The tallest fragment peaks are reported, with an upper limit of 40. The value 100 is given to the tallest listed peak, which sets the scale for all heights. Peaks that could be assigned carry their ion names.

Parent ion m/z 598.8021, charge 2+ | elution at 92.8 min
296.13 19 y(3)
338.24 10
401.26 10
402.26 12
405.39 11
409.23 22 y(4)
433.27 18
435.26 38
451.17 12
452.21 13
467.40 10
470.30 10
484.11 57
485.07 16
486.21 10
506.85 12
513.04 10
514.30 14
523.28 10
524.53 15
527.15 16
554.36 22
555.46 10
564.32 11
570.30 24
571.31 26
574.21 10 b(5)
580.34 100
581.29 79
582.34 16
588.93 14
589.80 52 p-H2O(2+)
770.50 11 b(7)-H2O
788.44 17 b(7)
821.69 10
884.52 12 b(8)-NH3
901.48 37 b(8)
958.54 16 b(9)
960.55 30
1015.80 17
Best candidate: QTVMNTLLGGY
Probability correct: 0.99
Mods: none; Formula: C52H85N13O17S; Matched intensity: 23%; Cleavages seen: 4 of 10; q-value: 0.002; Organism: Myxococcus xanthus; Cleavage: one end was not made by the enzyme; Stretches of unproven order: Q1-N5, T6-L7, G10-Y11

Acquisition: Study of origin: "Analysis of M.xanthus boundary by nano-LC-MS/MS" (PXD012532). Sample: Myxococcus xanthus DK 1622. Recorded for this sample: strain: DK1622; material: colony cells from interaction zone; medium: CTT agar (1.5%); pairing: wild type with wild type (non-boundary); genotype: wild type. The sample was digested using trypsin. For these measurements the instrument was LTQ Orbitrap Velos and fragmentation was done by CID. Fragment masses are of low resolution, good to about 0.5 m/z.